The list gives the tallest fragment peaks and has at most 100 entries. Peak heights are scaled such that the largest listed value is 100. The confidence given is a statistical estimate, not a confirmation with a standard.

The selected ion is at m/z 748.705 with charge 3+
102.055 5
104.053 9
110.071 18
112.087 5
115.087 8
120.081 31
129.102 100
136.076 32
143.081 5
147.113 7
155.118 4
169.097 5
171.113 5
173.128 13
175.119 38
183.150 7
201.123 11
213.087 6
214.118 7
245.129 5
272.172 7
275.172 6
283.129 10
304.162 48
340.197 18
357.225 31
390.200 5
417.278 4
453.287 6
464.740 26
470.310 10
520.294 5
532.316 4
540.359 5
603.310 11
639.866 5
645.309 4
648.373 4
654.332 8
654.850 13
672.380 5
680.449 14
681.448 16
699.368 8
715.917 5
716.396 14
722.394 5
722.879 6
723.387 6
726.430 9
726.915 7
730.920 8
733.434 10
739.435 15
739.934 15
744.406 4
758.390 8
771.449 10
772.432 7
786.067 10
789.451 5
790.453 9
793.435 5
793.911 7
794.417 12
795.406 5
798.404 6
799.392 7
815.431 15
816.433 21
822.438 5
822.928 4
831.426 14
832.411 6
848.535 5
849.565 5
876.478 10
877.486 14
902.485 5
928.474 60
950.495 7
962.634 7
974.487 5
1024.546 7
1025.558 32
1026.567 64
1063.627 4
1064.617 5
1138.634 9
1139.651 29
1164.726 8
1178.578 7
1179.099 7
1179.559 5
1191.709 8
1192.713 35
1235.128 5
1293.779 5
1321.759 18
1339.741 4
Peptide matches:
  MKIALDVMGGDNAPDINVDGAK [strong]
Mods: none
Calculated monoisotopic mass: 2243.0926 Da
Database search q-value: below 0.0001
Organism: Akkermansia muciniphila
Order not fixed by the main ion series: M1-D6, G9-A13, N17-V18, G20-A21
Peak annotations: y1 147.11 | y3 275.17 | y4 390.20 | y6 603.31 | y7 716.40 | y8 831.43 | y9 928.47 | y9²⁺ 464.74 | b6 672.38 | b7 771.45 | b8 902.49 | y1-H2O 129.10 | y2-NH3 201.12 | y7-NH3 699.37 | b4-NH3²⁺ 214.12 | immonium M 104.05
Probably mixed in: SIRLPIPALTEER/2 at m/z 747.94, with y1 175.12 | y2 304.16 | b3 357.23 | b4 470.31 | b6 680.45 | y7 815.43 | b8 848.54 | b11 1191.71

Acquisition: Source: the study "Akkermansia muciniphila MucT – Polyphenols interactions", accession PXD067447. Sampled organism(s): Akkermansia muciniphila ATCC BAA-835. Experimental condition: strain: MucT (ATCC BAA-835); material: cells; medium: basal medium; treatment: vehicle control; time: 21 h. Cleaved with trypsin. Fragmentation by HCD; spectra measured on Orbitrap Exploris 480.